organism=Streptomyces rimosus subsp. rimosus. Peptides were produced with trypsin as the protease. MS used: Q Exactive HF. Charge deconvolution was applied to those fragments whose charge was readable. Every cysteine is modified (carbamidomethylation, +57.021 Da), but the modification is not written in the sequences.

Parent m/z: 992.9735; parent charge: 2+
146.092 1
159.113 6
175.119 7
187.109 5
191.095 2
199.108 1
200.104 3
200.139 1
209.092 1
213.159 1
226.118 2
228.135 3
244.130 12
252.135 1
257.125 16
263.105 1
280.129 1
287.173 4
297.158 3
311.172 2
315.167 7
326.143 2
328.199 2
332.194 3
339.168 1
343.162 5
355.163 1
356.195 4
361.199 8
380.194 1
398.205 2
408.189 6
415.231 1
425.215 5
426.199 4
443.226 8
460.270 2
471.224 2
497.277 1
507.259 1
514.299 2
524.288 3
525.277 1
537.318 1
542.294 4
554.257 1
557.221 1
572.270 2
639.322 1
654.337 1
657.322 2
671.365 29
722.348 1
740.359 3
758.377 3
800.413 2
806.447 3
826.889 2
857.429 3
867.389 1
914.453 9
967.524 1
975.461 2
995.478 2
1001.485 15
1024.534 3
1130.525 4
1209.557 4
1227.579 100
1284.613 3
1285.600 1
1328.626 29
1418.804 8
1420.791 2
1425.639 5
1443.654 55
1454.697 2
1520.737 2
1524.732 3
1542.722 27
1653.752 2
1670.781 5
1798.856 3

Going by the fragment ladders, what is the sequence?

Charge 2+ and m/z 992.9735 put the neutral mass of the precursor at 1983.932 Da.

The y series is read from the C-terminus and starts from water plus a proton (19.018):
y1 175.119: +156.101 = R
y2 361.199: +186.080 = W
y3 460.270: +99.071 = V
y5 671.365: +211.095 = maybe N + P; order not shown
y6 800.413: +129.048 = E
y7 857.429: +57.016 = G
y8 914.453: +57.024 = G
y9 1001.485: +87.032 = S
y10 1130.525: +129.040 = E
y11 1227.579: +97.054 = P
y12 1328.626: +101.047 = T
y13 1443.654: +115.028 = D
y14 1542.722: +99.068 = V
y15 1670.781: +128.059 = Q
y? 1798.856: +128.075 = maybe K, or Q, or A + G; order not shown
Step from the final y ion to the whole peptide (MH+): 186.08 = maybe W, or A + D, or E + G, or S + V; order not shown

Beginning at a proton (1.007), read the b ions from the N-terminus:
b2 187.109: +186.102 = maybe S + V; order not shown
b3 244.130: +57.021 = G
b4 315.167: +71.037 = A
b5 443.226: +128.059 = Q
b6 542.294: +99.068 = V
b7 657.322: +115.028 = D
b8 758.377: +101.055 = T

So far the sequence reads {186.102}GAQVDTPESGGE{211.095}VWR, with masses in place of the unread parts.

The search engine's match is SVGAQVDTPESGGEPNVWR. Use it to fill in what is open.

The gap of 186.102 is SV, calculated 186.100.
The gap of 211.095 is PN, calculated 211.096.
Its calculated mass is 1983.929 Da, and the precursor gives 1983.932.

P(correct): 0.99
Labelled peaks:
y1 +R	175.119
y2 +W	361.199
y3 +V	460.270
y5 +PN	671.365
y6 +E	800.413
y7 +G	857.429
y8 +G	914.453
y9 +S	1001.485
y10 +E	1130.525
y11 +P	1227.579
y12 +T	1328.626
y13 +D	1443.654
y14 +V	1542.722
y15 +Q	1670.781
y17 +GA	1798.856
b2 +SV	187.109
b3 +G	244.130
b4 +A	315.167
b5 +Q	443.226
b6 +V	542.294
b7 +D	657.322
b8 +T	758.377
y5-NH3	654.337
y13-H2O	1425.639
y15-NH3	1653.752
y15-H2O(2+)	826.889
b3-H2O	226.118
b4-H2O	297.158
b5-H2O	425.215
b5-NH3	426.199
b6-H2O	524.288
b8-H2O	740.359
a2	159.113
a4	287.173
a5	415.231
a6	514.299
int(TP)	199.108
int(AQ)	200.104
int(QV-CO)	200.139
int(QV)	228.135
int(GAQ)	257.125
int(PNV)	311.172
int(QVD)	343.162
int(VGAQ)	356.195
int(PESGGE)	557.221